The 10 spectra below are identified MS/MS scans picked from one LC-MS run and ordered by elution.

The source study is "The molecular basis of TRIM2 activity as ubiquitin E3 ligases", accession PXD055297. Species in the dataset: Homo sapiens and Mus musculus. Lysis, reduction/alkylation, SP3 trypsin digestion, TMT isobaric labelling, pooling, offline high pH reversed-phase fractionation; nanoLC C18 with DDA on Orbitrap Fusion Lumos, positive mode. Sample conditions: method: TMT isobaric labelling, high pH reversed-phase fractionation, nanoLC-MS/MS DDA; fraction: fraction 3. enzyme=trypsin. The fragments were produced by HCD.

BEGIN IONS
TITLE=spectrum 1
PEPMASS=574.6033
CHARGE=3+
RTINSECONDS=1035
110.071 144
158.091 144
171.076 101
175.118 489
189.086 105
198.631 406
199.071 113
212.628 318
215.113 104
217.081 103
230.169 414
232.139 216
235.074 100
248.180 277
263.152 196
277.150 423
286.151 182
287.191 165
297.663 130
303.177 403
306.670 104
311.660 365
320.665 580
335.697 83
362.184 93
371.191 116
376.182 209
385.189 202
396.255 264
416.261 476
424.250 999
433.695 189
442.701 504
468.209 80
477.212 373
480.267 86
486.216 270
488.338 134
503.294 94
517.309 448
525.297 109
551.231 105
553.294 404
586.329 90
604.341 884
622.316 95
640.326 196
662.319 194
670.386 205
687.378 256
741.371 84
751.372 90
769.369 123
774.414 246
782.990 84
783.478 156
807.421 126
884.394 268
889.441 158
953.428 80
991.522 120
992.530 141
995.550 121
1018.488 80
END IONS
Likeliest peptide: (tmt)-GHESEDSM(ox)STLAGR
Confidence in the match: 99%
Identified fragments: 175.118: y1; 232.139: y2; 303.177: y3; 416.261: y4; 517.309: y5; 604.341: y6; 751.372: y7; 953.428: y9; 287.191: b1; 424.250: b2; 212.628: b2 2+; 553.294: b3; 277.150: b3 2+; 640.326: b4; 320.665: b4 2+; 769.369: b5; 385.189: b5 2+; 884.394: b6; 442.701: b6 2+; 486.216: b7 2+; 158.091: y1-NH3; 215.113: y2-NH3; 286.151: y3-NH3; 586.329: y6-H2O; 687.378: y7-CH4SO; 774.414: y8-CH4SO; 889.441: y9-CH4SO; 622.316: b4-H2O; 311.660: b4-H2O 2+; 376.182: b5-H2O 2+; 433.695: b6-H2O 2+; 477.212: b7-H2O 2+; 396.255: a2; 525.297: a3; 741.371: a5; 171.076: internal ST-H2O; 189.086: internal ST; 199.071: internal ES-H2O; 217.081: internal ES; 235.074: internal SM(ox); 110.071: imm(H); 230.169: intact tag

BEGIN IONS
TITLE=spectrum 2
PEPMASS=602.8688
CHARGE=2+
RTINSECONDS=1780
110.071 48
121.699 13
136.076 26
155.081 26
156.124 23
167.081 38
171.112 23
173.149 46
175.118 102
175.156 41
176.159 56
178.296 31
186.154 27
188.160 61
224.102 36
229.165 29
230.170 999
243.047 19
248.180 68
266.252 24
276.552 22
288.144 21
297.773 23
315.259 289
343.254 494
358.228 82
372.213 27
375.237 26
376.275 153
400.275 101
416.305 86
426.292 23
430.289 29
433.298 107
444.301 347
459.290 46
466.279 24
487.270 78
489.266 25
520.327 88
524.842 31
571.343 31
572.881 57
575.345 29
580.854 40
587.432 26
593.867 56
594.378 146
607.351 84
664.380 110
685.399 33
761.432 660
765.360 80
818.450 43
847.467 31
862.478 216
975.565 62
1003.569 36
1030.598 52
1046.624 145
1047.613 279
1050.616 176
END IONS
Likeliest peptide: (tmt)-LTPGSSGK(tmt)
Confidence in the match: 99%
Identified fragments: 376.275: y1; 433.298: y2; 520.327: y3; 664.380: y5; 761.432: y6; 862.478: y7; 343.254: b1; 444.301: b2; 685.399: b5; 372.213: y6-H2O 2+; 426.292: b2-H2O; 315.259: a1; 416.305: a2; 593.867: p-H2O 2+; 155.081: internal PG; 230.170: intact tag

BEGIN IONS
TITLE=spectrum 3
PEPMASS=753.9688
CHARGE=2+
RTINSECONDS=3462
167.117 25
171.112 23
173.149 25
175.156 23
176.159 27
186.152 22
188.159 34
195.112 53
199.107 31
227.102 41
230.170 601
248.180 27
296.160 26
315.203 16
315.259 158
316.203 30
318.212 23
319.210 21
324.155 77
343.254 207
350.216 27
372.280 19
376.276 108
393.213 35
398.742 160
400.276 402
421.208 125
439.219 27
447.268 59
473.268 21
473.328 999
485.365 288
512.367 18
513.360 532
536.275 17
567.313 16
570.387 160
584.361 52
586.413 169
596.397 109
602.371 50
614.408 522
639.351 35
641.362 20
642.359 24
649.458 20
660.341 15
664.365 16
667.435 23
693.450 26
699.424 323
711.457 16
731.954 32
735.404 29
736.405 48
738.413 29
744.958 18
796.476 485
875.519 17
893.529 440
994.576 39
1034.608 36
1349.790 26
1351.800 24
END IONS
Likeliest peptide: (tmt)-LGLTPPPEPK(tmt)
Confidence in the match: 99%
Identified fragments: 376.276: y1; 473.328: y2; 602.371: y3; 699.424: y4; 796.476: y5; 398.742: y5 2+; 893.529: y6; 447.268: y6 2+; 994.576: y7; 343.254: b1; 400.276: b2; 513.360: b3; 614.408: b4; 711.457: b5; 1034.608: b8; 584.361: y3-H2O; 875.519: y6-H2O; 596.397: b4-H2O; 693.450: b5-H2O; 315.259: a1; 372.280: a2; 485.365: a3; 586.413: a4; 744.958: p-H2O 2+; 167.117: internal PP-CO; 171.112: internal GL; 195.112: internal PP; 199.107: internal TP; 227.102: internal PE; 296.160: internal TPP; 324.155: internal PPE; 393.213: internal TPPP; 421.208: internal PPPE; 230.170: intact tag

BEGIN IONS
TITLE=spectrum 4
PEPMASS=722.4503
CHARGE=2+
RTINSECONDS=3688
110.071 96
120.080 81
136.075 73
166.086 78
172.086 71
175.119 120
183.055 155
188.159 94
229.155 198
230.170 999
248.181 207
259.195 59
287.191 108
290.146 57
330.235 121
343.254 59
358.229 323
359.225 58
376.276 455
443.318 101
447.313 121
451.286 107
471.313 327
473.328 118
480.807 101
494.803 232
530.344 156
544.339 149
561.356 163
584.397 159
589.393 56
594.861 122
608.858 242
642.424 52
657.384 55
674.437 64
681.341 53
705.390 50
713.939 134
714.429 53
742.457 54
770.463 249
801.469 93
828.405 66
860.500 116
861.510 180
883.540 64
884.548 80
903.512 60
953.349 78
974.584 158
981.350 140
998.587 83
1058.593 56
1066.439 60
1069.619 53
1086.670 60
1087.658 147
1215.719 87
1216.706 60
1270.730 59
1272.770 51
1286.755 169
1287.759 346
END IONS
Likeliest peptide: (tmt)-GALLGEINAK(tmt)
Confidence in the match: 99%
Identified fragments: 376.276: y1; 447.313: y2; 561.356: y3; 674.437: y4; 860.500: y6; 1086.670: y8; 287.191: b1; 358.229: b2; 471.313: b3; 584.397: b4; 770.463: b6; 883.540: b7; 259.195: a1; 330.235: a2; 443.318: a3; 713.939: p-NH3 2+; 230.170: intact tag

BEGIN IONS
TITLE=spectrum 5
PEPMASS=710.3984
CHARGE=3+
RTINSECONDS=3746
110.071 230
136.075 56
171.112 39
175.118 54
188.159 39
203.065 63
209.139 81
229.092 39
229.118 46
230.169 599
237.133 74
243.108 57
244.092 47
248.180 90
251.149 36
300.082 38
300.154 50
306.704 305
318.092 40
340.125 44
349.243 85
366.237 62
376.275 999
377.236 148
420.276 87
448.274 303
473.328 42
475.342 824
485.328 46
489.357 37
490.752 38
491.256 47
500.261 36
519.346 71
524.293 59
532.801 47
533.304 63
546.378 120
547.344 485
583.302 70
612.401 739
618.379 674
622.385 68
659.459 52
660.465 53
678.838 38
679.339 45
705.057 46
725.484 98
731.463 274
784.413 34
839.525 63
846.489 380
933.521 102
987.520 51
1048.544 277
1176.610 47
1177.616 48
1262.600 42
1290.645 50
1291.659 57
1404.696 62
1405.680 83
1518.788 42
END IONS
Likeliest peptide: (tmt)-FAVALDSDQNNIHVK(tmt)
Confidence in the match: 99%
Identified fragments: 376.275: y1; 475.342: y2; 612.401: y3; 306.704: y3 2+; 725.484: y4; 839.525: y5; 377.236: b1; 448.274: b2; 547.344: b3; 618.379: b4; 731.463: b5; 846.489: b6; 933.521: b7; 1048.544: b8; 1176.610: b9; 1290.645: b10; 1404.696: b11; 532.801: y7-NH3 2+; 349.243: a1; 519.346: a3; 171.112: internal AV; 203.065: internal DS; 209.139: internal HV-CO; 229.092: internal NN; 229.118: internal LD; 237.133: internal HV; 243.108: internal QN; 244.092: internal DQ; 251.149: internal IH; 300.082: internal DSD-H2O; 300.154: internal ALD; 318.092: internal DSD; 110.071: imm(H); 230.169: intact tag; 1177.616: b9 13C; 1291.659: b10 13C

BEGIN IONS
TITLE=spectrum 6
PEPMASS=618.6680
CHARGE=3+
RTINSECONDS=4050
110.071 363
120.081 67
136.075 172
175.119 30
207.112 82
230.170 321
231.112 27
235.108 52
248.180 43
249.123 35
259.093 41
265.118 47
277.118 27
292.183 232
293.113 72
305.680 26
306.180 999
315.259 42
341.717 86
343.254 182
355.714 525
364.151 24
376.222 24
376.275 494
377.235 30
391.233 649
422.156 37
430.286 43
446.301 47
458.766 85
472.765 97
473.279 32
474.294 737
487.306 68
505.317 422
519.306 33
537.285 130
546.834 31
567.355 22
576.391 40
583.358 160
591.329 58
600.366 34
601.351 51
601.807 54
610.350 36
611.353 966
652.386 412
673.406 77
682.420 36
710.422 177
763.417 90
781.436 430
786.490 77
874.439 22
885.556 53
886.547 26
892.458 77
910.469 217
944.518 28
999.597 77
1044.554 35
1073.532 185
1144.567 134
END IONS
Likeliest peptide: (tmt)-LMHVAYEEFEK(tmt)
Confidence in the match: 99%
Identified fragments: 376.275: y1; 505.317: y2; 652.386: y3; 910.469: y5; 1073.532: y6; 1144.567: y7; 343.254: b1; 474.294: b2; 611.353: b3; 306.180: b3 2+; 710.422: b4; 355.714: b4 2+; 391.233: b5 2+; 944.518: b6; 472.765: b6 2+; 537.285: b7 2+; 601.807: b8 2+; 487.306: y2-H2O; 763.417: y4-H2O; 892.458: y5-H2O; 315.259: a1; 446.301: a2; 583.358: a3; 207.112: internal AY-CO; 235.108: internal AY; 249.123: internal EF-CO; 259.093: internal EE; 265.118: internal YE-CO; 277.118: internal EF; 293.113: internal YE; 364.151: internal AYE; 422.156: internal YEE; 110.071: imm(H); 120.081: imm(F); 136.075: imm(Y); 230.170: intact tag

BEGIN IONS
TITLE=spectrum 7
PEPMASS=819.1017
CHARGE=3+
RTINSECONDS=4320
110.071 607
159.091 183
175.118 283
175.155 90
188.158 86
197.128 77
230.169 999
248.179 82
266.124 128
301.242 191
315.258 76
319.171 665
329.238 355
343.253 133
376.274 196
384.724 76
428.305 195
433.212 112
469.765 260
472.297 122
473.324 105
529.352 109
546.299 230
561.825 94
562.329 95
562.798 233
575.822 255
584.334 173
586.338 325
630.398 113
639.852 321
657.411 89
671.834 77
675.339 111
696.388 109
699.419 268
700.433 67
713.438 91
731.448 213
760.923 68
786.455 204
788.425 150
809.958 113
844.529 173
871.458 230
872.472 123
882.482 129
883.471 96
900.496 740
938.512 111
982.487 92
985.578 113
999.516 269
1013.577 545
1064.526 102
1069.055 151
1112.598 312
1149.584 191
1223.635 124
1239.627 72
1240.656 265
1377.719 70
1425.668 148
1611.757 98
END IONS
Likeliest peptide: (tmt)-VVTTTLWGEDADK(tmt)FDGSR
Confidence in the match: 99%
Identified fragments: 175.118: y1; 319.171: y3; 938.512: y6; 469.765: y6 2+; 562.798: y8 2+; 1239.627: y9; 1425.668: y11; 1611.757: y12; 329.238: b1; 428.305: b2; 529.352: b3; 630.398: b4; 731.448: b5; 844.529: b6; 1069.055: b15 2+; 713.438: b5-H2O; 301.242: a1; 159.091: imm(W); 230.169: intact tag
Probable co-eluting peptide: (tmt)-IENLSNLHQLQM(ox)LELGSNR, 3+, precursor 818.77. Ions: 433.212: y4; 472.297: b2; 546.299: y5; 586.338: b3; 675.339: y6; 699.419: b4; 786.455: b5; 788.425: y7; 900.496: b6; 1013.577: b7

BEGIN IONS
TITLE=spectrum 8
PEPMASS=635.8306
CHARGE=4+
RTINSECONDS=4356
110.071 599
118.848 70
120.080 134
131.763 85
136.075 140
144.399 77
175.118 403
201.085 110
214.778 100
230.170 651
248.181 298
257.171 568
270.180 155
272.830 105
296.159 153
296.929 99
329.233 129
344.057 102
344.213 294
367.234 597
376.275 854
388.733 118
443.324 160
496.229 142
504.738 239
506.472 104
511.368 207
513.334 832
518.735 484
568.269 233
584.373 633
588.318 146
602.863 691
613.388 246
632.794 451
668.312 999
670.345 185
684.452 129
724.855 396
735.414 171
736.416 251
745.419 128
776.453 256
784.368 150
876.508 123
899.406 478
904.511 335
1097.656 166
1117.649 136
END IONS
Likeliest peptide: (tmt)-NPNDNDHVEAIFM(ox)TLAHK(tmt)
Confidence in the match: 99%
Identified fragments: 376.275: y1; 513.334: y2; 257.171: y2 2+; 584.373: y3; 344.213: b1; 670.345: b4; 784.368: b5; 899.406: b6; 518.735: b7 2+; 568.269: b8 2+; 632.794: b9 2+; 668.312: b10 2+; 724.855: b11 2+; 201.085: internal EA; 110.071: imm(H); 120.080: imm(F); 230.170: intact tag

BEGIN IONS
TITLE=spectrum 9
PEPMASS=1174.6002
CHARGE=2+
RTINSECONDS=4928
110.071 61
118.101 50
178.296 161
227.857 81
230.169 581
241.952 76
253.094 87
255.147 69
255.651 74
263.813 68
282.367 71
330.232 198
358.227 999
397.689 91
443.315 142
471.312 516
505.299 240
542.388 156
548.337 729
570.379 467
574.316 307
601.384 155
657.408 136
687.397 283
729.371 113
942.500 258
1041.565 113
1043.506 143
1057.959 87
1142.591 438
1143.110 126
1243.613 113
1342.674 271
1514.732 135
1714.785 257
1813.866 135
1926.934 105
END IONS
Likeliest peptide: (tmt)-QLVSSM(ox)DVAETNVFFYPR
Confidence in the match: 90%
Identified fragments: 729.371: y5; 1243.613: y10; 1342.674: y11; 358.227: b1; 471.312: b2; 570.379: b3; 657.408: b4; 255.147: y2-NH3; 1813.866: y16-CH4SO; 330.232: a1; 443.315: a2; 542.388: a3; 1142.591: p-CH4SO 2+; 230.169: intact tag

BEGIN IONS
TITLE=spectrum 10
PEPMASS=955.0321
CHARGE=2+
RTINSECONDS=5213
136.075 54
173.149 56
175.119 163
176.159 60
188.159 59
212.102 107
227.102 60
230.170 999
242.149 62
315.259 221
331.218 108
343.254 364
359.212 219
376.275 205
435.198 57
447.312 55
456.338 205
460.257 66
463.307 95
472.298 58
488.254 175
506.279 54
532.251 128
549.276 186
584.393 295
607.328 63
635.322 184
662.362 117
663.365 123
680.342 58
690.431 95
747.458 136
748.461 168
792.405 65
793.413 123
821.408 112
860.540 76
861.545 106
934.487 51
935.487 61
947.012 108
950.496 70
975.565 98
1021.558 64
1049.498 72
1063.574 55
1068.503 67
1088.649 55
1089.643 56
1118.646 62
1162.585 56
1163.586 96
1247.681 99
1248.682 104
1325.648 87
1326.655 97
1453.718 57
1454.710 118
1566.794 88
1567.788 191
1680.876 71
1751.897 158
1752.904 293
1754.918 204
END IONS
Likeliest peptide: (tmt)-EEFWLGLDNLSK(tmt)
Confidence in the match: 99%
Identified fragments: 376.275: y1; 463.307: y2; 690.431: y4; 975.565: y7; 1088.649: y8; 359.212: b1; 488.254: b2; 635.322: b3; 821.408: b4; 934.487: b5; 331.218: a1; 460.257: a2; 607.328: a3; 230.170: intact tag; 935.487: b5 13C; 1089.643: y8 13C